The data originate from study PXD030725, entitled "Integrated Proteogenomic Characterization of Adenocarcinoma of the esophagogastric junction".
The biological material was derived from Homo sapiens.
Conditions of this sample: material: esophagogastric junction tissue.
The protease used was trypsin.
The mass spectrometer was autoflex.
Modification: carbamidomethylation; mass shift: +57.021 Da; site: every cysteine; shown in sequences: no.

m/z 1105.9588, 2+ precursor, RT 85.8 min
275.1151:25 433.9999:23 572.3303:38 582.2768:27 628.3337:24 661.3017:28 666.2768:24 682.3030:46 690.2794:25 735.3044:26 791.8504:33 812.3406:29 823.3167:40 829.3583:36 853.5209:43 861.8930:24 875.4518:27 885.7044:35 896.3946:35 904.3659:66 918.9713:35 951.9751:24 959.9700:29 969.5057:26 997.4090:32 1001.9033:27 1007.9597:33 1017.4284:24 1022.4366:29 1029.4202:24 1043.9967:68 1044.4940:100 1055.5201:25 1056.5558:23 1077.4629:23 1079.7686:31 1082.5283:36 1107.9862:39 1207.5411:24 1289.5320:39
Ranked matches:
* TMEAVCMVMEAFENYEEK (toss-up)
Precursor neutral mass: 2209.903 Da
Annotation: 682.3030 = y5, 1289.5320 = y10, 823.3167 = b7, 904.3659 = b8-H2O